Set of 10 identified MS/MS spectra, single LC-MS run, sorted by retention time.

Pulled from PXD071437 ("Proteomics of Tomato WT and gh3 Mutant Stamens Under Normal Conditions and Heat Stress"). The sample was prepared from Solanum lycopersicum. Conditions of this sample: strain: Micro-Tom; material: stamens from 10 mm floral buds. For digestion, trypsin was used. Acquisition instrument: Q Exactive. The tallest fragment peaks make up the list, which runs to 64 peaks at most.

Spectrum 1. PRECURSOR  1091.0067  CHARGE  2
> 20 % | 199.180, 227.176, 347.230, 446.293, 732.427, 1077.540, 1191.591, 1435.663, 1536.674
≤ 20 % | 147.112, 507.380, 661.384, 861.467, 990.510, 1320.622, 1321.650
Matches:
  IISDDTTDENSEEASQVTVK 0.99
Observed mass: 2179.999 Da
Ion assignments:
| m/z | ion |
|---|---|
| 147.112 | y1+ |
| 199.180 | a2+ |
| 227.176 | b2+ |
| 347.230 | y3+ |
| 446.293 | y4+ |
| 661.384 | y6+ |
| 732.427 | y7+ |
| 861.467 | y8+ |
| 990.510 | y9+ |
| 1077.540 | y10+ |
| 1191.591 | y11+ |
| 1320.622 | y12+ |
| 1435.663 | y13+ |
| 1536.674 | y14+ |

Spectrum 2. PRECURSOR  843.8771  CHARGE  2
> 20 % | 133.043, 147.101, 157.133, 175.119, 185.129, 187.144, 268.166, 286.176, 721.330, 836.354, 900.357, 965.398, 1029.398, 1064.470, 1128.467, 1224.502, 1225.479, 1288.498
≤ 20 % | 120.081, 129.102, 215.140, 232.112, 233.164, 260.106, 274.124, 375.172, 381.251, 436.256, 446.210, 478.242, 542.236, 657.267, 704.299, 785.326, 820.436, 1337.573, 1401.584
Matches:
  AITLC(cam)VEDQDYM(ox)GR 0.99
Observed mass: 1685.740 Da
Ion assignments:
| m/z | ion |
|---|---|
| 133.043 | imm C(cam) |
| 157.133 | a2+ |
| 175.119 | y1+ |
| 185.129 | b2+ |
| 187.144 | int IT-CO |
| 215.140 | int IT |
| 232.112 | int C(cam)V-CO |
| 260.106 | int C(cam)V |
| 268.166 | b3-H2O+ |
| 274.124 | int LC(cam) |
| 286.176 | b3+ |
| 375.172 | int TLC(cam) |
| 381.251 | b4-H2O+ |
| 478.242 | y4-CH4SO+ |
| 542.236 | y4+ |
| 657.267 | y5+ |
| 721.330 | y6-CH4SO+ |
| 785.326 | y6+ |
| 836.354 | y7-CH4SO+ |
| 900.357 | y7+ |
| 965.398 | y8-CH4SO+ |
| 1029.398 | y8+ |
| 1064.470 | y9-CH4SO+ |
| 1128.467 | y9+ |
| 1224.502 | y10-CH4SO+ |
| 1288.498 | y10+ |
| 1337.573 | y11-CH4SO+ |
| 1401.584 | y11+ |

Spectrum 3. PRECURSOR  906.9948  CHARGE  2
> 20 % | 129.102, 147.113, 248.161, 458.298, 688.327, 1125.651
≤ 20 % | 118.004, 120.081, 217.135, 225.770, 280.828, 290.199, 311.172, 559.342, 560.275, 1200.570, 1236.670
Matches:
  FPSEVQPQLEVTPITK 0.90
Observed mass: 1811.975 Da
Ion assignments:
| m/z | ion |
|---|---|
| 120.081 | imm F |
| 129.102 | y1-H2O+ |
| 147.113 | y1+ |
| 217.135 | a2+ |
| 248.161 | y2+ |
| 458.298 | y4+ |
| 559.342 | y5+ |
| 560.275 | b5+ |
| 688.327 | b6+ |
| 1125.651 | y10+ |
| 1236.670 | y11-NH3+ |

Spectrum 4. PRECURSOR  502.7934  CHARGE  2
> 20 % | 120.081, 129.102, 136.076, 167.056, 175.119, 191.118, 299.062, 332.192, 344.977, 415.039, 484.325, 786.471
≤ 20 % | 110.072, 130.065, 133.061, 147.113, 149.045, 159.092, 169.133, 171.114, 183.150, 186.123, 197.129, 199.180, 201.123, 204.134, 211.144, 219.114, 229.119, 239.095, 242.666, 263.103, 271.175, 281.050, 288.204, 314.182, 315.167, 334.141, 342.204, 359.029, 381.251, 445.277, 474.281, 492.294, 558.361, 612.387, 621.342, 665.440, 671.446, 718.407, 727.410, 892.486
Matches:
  AFDLLIQGK 0.99
Observed mass: 1003.572 Da
Ion assignments:
| m/z | ion |
|---|---|
| 120.081 | imm F |
| 129.102 | y1-H2O+ |
| 147.113 | y1+ |
| 186.123 | y2-H2O+ |
| 191.118 | a2+ |
| 204.134 | y2+ |
| 219.114 | b2+ |
| 314.182 | y3-H2O+ |
| 315.167 | y3-NH3+ |
| 332.192 | y3+ |
| 334.141 | b3+ |
| 342.204 | int DLL |
| 445.277 | y4+ |
| 558.361 | y5+ |
| 671.446 | y6+ |
| 786.471 | y7+ |

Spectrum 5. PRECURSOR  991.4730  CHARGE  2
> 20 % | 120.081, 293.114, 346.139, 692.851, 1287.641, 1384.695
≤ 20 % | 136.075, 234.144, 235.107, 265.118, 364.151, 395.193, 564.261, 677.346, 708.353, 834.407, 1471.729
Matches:
  EYAFSPPAEAIELGSGESK 0.90
Observed mass: 1980.931 Da
Ion assignments:
| m/z | ion |
|---|---|
| 120.081 | imm F |
| 136.075 | imm Y |
| 234.144 | y2+ |
| 235.107 | int YA |
| 265.118 | a2+ |
| 293.114 | b2+ |
| 346.139 | b3-H2O+ |
| 364.151 | b3+ |
| 395.193 | int PPAE |
| 564.261 | y6+ |
| 677.346 | y7+ |
| 692.851 | y14++ |
| 1287.641 | y13+ |
| 1384.695 | y14+ |
| 1471.729 | y15+ |

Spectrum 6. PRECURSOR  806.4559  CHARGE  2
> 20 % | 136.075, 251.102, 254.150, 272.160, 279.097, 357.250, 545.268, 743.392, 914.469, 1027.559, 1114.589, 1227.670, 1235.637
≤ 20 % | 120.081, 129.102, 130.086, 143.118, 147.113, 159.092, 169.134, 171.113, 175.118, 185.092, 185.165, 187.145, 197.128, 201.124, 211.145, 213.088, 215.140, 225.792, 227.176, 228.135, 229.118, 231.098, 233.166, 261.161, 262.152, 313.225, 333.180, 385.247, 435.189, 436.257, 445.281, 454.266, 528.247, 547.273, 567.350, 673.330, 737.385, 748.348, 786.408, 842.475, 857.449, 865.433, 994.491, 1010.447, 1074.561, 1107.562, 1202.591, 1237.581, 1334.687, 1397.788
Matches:
  LTGILSLGALQPGESR 0.99
Observed mass: 1610.897 Da
Ion assignments:
| m/z | ion |
|---|---|
| 143.118 | int GI-CO |
| 171.113 | int GI |
| 175.118 | y1+ |
| 187.145 | a2+ |
| 197.128 | b2-H2O+ |
| 201.124 | int LS |
| 215.140 | b2+ |
| 227.176 | int IL |
| 254.150 | b3-H2O+ |
| 262.152 | y2+ |
| 272.160 | b3+ |
| 357.250 | a4+ |
| 385.247 | b4+ |
| 528.247 | y5-NH3+ |
| 545.268 | y5+ |
| 567.350 | b6-H2O+ |
| 673.330 | y6+ |
| 786.408 | y7+ |
| 857.449 | y8+ |
| 914.469 | y9+ |
| 1027.559 | y10+ |
| 1114.589 | y11+ |
| 1227.670 | y12+ |
| 1397.788 | y14+ |

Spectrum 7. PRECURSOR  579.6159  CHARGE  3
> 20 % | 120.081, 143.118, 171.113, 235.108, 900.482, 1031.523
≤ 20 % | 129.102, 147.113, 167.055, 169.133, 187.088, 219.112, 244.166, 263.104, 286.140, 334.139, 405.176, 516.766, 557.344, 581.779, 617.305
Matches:
  GLDFAAMMDDIKNAPK 0.99
Observed mass: 1735.826 Da
Ion assignments:
| m/z | ion |
|---|---|
| 120.081 | imm F |
| 129.102 | y1-H2O+ |
| 143.118 | a2+ |
| 147.113 | y1+ |
| 171.113 | b2+ |
| 219.112 | int FA |
| 235.108 | int DF-CO |
| 244.166 | y2+ |
| 263.104 | int DF |
| 286.140 | b3+ |
| 334.139 | int DFA |
| 405.176 | int DFAA |
| 557.344 | y5+ |
| 581.779 | y10++ |
| 617.305 | y11++ |
| 900.482 | y8+ |
| 1031.523 | y9+ |

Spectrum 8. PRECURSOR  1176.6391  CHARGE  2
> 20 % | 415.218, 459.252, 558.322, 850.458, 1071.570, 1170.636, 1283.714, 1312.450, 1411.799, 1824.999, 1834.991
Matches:
  LTAEIGEQVQIVGDDLLVTNPK 0.90
Observed mass: 2351.264 Da
Ion assignments:
| m/z | ion |
|---|---|
| 415.218 | b4+ |
| 459.252 | y4+ |
| 558.322 | y5+ |
| 1071.570 | y10+ |
| 1170.636 | y11+ |
| 1283.714 | y12+ |
| 1411.799 | y13+ |
| 1824.999 | y17+ |

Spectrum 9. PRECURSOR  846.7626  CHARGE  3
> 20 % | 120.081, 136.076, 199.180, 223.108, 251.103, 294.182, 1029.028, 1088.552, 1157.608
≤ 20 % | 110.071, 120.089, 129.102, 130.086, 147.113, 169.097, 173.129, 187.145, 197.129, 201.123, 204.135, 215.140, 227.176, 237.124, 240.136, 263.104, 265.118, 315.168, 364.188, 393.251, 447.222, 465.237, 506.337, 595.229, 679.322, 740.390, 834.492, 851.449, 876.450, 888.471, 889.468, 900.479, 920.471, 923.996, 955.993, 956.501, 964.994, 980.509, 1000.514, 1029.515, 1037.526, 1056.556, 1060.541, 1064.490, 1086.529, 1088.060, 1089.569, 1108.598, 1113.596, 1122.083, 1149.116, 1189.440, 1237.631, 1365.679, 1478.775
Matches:
  SYITYAM(ox)TLLQEKESEEIVFK 0.99
Observed mass: 2537.266 Da
Ion assignments:
| m/z | ion |
|---|---|
| 120.081 | imm F |
| 129.102 | y1-H2O+ |
| 130.086 | y1-NH3+ |
| 136.076 | imm Y |
| 147.113 | y1+ |
| 187.145 | int IT-CO |
| 197.129 | y3++ |
| 199.180 | int LL-CO |
| 215.140 | int IT |
| 223.108 | a2+ |
| 227.176 | int LL |
| 237.124 | int TY-CO |
| 251.103 | b2+ |
| 265.118 | int TY |
| 294.182 | y2+ |
| 364.188 | b3+ |
| 393.251 | y3+ |
| 447.222 | b4-H2O+ |
| 465.237 | b4+ |
| 506.337 | y4+ |
| 851.449 | y7+ |
| 888.471 | y15-CH4SO++ |
| 920.471 | y15++ |
| 923.996 | y16-CH4SO++ |
| 955.993 | y16++ |
| 956.501 | y16++ isotope |
| 980.509 | y8+ |
| 1037.526 | y17++ |
| 1088.060 | y18++ |
| 1088.552 | y18++ isotope |
| 1108.598 | y9+ |
| 1237.631 | y10+ |
| 1365.679 | y11+ |
| 1478.775 | y12+ |

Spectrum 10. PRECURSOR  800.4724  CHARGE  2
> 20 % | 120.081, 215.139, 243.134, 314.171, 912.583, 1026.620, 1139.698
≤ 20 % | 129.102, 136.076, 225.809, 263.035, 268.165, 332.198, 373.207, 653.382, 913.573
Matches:
  ELAFLNPELTIVLK 0.90
Observed mass: 1598.930 Da
Ion assignments:
| m/z | ion |
|---|---|
| 120.081 | imm F |
| 129.102 | y1-H2O+ |
| 215.139 | a2+ |
| 243.134 | b2+ |
| 314.171 | b3+ |
| 332.198 | int LAF |
| 653.382 | int PELTIV |
| 912.583 | y8+ |
| 1026.620 | y9+ |
| 1139.698 | y10+ |